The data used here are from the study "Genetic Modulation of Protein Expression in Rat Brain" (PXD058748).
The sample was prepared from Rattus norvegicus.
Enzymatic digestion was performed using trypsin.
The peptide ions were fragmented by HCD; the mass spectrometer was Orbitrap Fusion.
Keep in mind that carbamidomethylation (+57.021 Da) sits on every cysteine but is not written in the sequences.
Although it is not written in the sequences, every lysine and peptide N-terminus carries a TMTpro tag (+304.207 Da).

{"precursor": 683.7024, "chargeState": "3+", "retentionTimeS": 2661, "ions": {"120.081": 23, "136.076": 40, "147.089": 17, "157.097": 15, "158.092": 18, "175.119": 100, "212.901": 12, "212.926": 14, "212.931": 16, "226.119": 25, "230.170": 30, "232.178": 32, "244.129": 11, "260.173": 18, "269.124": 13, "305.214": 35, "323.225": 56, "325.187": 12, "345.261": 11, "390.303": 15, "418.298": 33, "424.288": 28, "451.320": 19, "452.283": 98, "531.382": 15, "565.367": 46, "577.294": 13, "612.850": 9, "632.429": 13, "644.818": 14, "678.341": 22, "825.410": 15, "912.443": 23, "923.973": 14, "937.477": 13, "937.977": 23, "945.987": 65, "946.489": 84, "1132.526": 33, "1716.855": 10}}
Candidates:
* ILTERGYSFTTTAER (99%)
Mass error: -0.5 ppm; Backbone bonds with an ion: 10 of 14; Measured neutral mass: 2048.085 Da; Order taken from the database: G6-Y7, T11-E14
Ions assigned: 120.08 imm. F, 136.08 imm. Y, 158.09 y1-NH3, 175.12 y1, 305.21 tag ion, 390.30 a1, 418.30 b1, 531.38 b2, 577.29 y5, 612.85 b8++, 632.43 b3, 644.82 y11++, 678.34 y6, 825.41 y7, 912.44 y8, 1132.53 y10